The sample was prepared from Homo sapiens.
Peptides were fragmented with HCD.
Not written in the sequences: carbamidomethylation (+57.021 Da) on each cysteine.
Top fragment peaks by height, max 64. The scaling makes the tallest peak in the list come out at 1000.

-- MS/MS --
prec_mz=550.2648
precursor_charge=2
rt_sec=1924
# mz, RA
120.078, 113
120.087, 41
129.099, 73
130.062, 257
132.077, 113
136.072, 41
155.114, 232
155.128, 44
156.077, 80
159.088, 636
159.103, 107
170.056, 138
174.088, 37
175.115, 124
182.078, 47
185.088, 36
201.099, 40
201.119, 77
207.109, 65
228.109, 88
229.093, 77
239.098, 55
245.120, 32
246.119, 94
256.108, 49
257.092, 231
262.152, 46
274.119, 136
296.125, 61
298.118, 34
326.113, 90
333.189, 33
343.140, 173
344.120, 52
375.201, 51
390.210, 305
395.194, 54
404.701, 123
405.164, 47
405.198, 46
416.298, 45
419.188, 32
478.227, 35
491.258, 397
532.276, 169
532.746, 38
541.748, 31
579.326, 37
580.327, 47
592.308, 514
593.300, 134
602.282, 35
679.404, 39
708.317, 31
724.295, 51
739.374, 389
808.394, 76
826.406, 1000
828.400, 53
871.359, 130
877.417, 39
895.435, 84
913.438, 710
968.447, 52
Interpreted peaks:
m/z 826.41: y8
m/z 913.44: y9
m/z 592.31: y6
m/z 491.26: y5
m/z 739.37: y7
m/z 390.21: y4
m/z 343.14: b3-H2O
m/z 274.12: b2
m/z 404.70: y8-H2O++
m/z 895.44: y9-H2O
m/z 808.39: y8-H2O
m/z 256.11: b2-H2O
m/z 262.15: y2
m/z 405.20: y8-NH3++
m/z 333.19: y3
m/z 541.75: p-NH3++
Candidates:
* WSSFTTGASR: 0.99
Modifications: none
Formula: C48H70N14O16
Calculated monoisotopic mass: 1098.5094 Da
Bond coverage: 8 of 9
Source protein: ADP-ribosylation factor GTPase-activating protein 1 (ARFGAP1, Q8N6T3)
Protein positions: 211-220
Protein's organism: Homo sapiens
Measured neutral mass: 1098.515 Da